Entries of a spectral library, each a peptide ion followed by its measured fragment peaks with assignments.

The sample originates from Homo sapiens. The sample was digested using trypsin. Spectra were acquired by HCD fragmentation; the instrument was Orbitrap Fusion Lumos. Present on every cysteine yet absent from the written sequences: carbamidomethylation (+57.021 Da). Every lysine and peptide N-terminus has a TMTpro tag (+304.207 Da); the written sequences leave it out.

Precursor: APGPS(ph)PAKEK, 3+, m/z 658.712
110.071	4	?
136.062	3	?
152.057	3	?
155.082	3	?
167.082	4	?
169.097	4	?
173.150	3	?
175.119	6	?
179.170	4	?
196.108	3	?
224.103	4	?
230.170	21	?
233.180	13	?
248.194	3	?
304.231	4	?
305.215	38	intact tag
321.156	10	?
323.225	6	?
348.257	31	a1
376.252	100	b1
388.288	18	?
451.320	22	y1
461.304	3	?
489.246	3	?
506.836	3	y3++
507.338	4	?
530.326	14	b3
548.373	4	?
562.352	3	y2-H2O
580.363	12	y2
590.881	20	y5++
591.383	26	y5++ isotope
593.675	3	?
625.893	3	?
626.388	34	?
627.327	3	?
627.495	5	?
627.661	5	?
632.392	19	?
639.389	7	?
639.891	9	?
670.889	5	?
671.387	5	?
673.897	4	?
673.920	3	y7-H3PO4++
674.419	7	?
682.904	6	?
696.400	12	b5-H3PO4
714.410	5	?
750.955	11	y9-H3PO4++
751.457	51	?
752.590	7	?
752.791	9	?
752.992	10	?
753.192	4	?
753.392	3	?
759.960	8	?
760.462	21	?
762.143	3	?
786.975	4	?
858.510	11	?
859.009	14	?
860.514	6	?
861.018	10	?
867.514	6	?
869.520	5	?
870.022	7	?
909.200	4	?
909.450	4	?
922.550	3	?
940.737	7	?
940.987	5	?
1019.618	6	?
1020.619	9	?
1023.628	4	?
1024.632	7	?
1026.637	7	?
1051.594	3	?
1069.604	3	?
1179.633	3	?
1180.756	4	y5
1181.757	5	y5 isotope
1339.764	3	?
1340.768	13	?
1343.777	7	?
1344.779	10	?
1346.785	10	?
1358.777	4	?
1361.786	3	?
1363.795	3	?
1364.795	3	?
1554.878	10	?
1556.872	10	?
1560.895	4	?
1562.897	4	?
1564.906	5	?
1566.912	7	?
1568.912	4	?
1572.888	3	?
1574.886	4	?
Probability correct: 0.99